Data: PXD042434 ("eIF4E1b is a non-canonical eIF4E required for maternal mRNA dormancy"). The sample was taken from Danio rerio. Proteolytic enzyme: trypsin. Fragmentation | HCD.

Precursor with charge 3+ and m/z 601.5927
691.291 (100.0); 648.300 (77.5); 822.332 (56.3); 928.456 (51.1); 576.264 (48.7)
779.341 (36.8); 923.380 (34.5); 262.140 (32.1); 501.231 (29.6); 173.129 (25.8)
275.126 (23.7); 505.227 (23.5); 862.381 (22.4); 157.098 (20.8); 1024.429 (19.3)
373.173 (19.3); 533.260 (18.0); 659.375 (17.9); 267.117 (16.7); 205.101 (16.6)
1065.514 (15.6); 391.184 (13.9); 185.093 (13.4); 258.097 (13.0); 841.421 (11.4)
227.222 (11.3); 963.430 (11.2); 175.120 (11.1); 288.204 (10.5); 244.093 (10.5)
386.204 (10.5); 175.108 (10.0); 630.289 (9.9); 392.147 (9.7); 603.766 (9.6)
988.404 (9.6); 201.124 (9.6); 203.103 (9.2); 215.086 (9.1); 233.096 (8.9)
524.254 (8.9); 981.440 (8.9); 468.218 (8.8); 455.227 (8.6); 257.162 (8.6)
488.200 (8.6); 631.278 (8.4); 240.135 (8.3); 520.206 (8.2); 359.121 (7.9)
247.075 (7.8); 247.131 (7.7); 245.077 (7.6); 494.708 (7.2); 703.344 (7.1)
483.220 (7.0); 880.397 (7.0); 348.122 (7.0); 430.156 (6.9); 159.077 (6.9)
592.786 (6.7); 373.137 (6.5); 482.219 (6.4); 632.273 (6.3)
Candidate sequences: {"KQEDFMTTMDANEDK": "very strong"}
Elemental formula: C73H115N19O30S2
Error: +3.5 ppm
Explained intensity: 69%
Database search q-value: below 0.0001
From protein: Spectrin beta chain (sptbn1, A0AB13A3L2)
Location: 1131-1145
Precursor neutral mass: 1801.756 Da
Order taken from the database: K1-Q2, D14-K15
Peak assignments: y2 = 262.140, y3 = 391.184, y4 = 505.227, y5 = 576.264, y6 = 691.291, y7 = 822.332, y8 = 923.380, y9 = 1024.429, b2 = 257.162, b3 = 386.204, b4 = 501.231, b5 = 648.300, b6 = 779.341, b7 = 880.397, b8 = 981.440, y3-H2O = 373.173, y4-NH3 = 488.200, b2-NH3 = 240.135, b3-NH3++ = 185.093, b4-H2O = 483.220, b5-H2O = 630.289, b5-NH3 = 631.278, b7-H2O = 862.381, b8-H2O = 963.430, b8-H2O++ = 482.219, int. TT-CO = 175.108, int. TT = 203.103, int. MT-CO = 205.101, int. MT-H2O = 215.086, int. MT = 233.096, int. NE = 244.093, int. ED = 245.077, int. MD = 247.075, int. TMD = 348.122, int. NED = 359.121, int. QED = 373.137, int. EDF = 392.147, int. DANE = 430.156, int. QEDF = 520.206